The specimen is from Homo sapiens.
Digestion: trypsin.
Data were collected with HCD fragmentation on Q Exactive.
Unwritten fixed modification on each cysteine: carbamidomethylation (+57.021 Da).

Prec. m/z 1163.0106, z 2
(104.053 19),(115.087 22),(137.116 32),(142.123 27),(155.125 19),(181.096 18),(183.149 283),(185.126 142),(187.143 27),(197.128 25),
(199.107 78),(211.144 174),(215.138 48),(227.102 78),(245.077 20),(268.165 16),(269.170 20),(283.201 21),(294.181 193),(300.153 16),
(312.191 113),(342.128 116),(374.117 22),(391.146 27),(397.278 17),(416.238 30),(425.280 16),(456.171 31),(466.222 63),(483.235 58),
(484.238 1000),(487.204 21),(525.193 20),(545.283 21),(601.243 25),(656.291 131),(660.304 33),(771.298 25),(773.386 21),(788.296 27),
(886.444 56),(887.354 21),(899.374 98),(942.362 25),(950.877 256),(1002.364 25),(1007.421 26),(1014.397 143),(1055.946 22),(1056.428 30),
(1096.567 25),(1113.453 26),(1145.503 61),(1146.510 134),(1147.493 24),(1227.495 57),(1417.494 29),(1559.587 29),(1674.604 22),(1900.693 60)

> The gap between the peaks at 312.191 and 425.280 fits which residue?
Gap of 113.089 observed, consistent with residue mass 113.084 for leucine or isoleucine (L/I).

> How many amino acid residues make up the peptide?
21 residues long.

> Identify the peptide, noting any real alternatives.
  LTPLPEDNSMNVDQDGDPSDR(+10.01) (confidence 99%)

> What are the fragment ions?
y1 (185.13) | y2 (300.15) | y4 (484.24) | y6 (656.29) | y8 (899.37) | y9 (1014.40) | y10 (1113.45) | y11 (1227.50) | y17++ (950.88) | y18++ (1007.42) | y19++ (1055.95) | b2 (215.14) | b3 (312.19) | b4 (425.28) | y4-H2O (466.22) | y17-NH3++ (942.36) | b2-H2O (197.13) | b3-H2O (294.18) | a2 (187.14) | a4 (397.28) | internal TP-H2O (181.10) | internal PL-CO (183.15) | internal TP (199.11) | internal PL (211.14) | internal PE (227.10) | internal ED (245.08) | internal PED (342.13) | internal PEDN (456.17) | Imm-M (104.05)